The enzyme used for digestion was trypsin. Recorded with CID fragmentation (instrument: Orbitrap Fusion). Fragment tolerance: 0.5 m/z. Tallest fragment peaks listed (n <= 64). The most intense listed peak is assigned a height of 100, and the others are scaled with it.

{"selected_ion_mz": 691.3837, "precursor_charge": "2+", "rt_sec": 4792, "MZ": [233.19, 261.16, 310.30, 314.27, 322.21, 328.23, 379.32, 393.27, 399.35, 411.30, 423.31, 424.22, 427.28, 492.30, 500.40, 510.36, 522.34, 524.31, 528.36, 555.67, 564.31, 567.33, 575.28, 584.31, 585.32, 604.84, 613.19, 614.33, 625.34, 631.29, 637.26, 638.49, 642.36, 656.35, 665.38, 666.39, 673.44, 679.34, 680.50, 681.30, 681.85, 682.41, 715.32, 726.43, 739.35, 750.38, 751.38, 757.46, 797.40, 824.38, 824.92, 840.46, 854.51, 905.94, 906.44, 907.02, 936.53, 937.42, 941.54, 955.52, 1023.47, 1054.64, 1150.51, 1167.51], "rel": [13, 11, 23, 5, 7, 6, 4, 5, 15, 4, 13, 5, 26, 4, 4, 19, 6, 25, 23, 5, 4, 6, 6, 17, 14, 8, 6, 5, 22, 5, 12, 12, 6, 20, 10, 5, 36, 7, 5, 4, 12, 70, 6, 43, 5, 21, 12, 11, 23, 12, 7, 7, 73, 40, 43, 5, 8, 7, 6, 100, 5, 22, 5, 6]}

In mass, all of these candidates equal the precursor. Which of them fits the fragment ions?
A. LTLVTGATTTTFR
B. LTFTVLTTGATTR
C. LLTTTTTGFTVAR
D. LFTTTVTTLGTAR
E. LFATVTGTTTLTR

A

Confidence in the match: 99%
Fragment matches: 955.52 = y9+, 854.51 = y8+, 682.41 = parent-H2O++, 726.43 = y6+, 427.28 = b4+, 524.31 = y4+, 797.40 = y7+, 528.36 = b5+, 310.30 = b3-H2O+, 1054.64 = y10+, 625.34 = y5+, 656.35 = b7+, 510.36 = b5-H2O+, 584.31 = y11++, 399.35 = a4+ or y7++, 423.31 = y3+, 638.49 = b7-H2O+, 757.46 = b8+, 840.46 = b9-H2O+, 322.21 = y2+, 328.23 = b3+, 941.54 = b10-H2O+, 567.33 = b6-H2O+, 424.22 = y3+ isotope, 500.40 = a5+